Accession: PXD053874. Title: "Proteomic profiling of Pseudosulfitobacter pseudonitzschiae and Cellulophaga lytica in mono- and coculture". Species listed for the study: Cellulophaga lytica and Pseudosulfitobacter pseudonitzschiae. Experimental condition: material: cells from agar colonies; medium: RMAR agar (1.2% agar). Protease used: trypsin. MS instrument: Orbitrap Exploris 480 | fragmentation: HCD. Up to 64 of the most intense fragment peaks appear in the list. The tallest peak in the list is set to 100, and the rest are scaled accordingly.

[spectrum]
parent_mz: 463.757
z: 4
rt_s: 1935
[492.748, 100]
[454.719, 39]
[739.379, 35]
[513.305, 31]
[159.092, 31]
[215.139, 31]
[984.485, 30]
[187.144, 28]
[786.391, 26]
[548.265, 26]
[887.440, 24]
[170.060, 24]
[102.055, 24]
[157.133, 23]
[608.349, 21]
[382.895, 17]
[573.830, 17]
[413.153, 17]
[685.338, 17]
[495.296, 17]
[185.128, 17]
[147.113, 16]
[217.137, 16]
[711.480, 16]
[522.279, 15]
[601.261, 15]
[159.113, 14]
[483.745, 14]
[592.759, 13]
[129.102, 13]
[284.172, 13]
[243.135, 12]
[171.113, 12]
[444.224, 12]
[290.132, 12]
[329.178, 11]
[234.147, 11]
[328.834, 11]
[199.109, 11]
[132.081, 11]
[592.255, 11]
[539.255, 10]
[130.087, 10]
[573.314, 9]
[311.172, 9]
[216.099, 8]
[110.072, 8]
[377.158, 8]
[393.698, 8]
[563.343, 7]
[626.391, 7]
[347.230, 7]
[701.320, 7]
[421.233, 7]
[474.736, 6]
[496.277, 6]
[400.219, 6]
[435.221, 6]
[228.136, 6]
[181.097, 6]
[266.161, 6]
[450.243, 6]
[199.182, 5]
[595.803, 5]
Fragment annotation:
147.113,y1 +K
284.172,y2 +H
421.233,y3 +H
522.279,y4 +T
685.338,y5 +Y
786.391,y6 +T
393.698,y6++
887.440,y7 +T
444.224,y7++
984.485,y8 +P
492.748,y8++
328.834,y8+++
185.128,b2 +AL
513.305,b5 +LNT
626.391,b6 +L
129.102,y1-H2O
130.087,y1-NH3
266.161,y2-H2O
435.221,y7-H2O++
483.745,y8-H2O++
548.265,y9-H2O++
495.296,b5-H2O
496.277,b5-NH3
157.133,a2
171.113,internal PT-CO
181.097,internal PT-H2O
187.144,internal TL-CO
199.109,internal PT
215.139,internal TL
216.099,internal NT
228.136,internal LN
243.135,internal LE
102.055,Imm-E
110.072,Imm-H
Rank 1: ALLNTLLEPTTYTHHK, near certain
Formula: C84H134N22O25
Monoisotopic mass: 1850.9890 Da
Intensity explained: 59%
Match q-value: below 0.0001
Protein: UspA domain-containing protein (Celly_3057, F0RDD2)
Neutral mass: 1850.999 Da
Order not fixed by the main ion series: A1-L2, L3-T5, L7-E8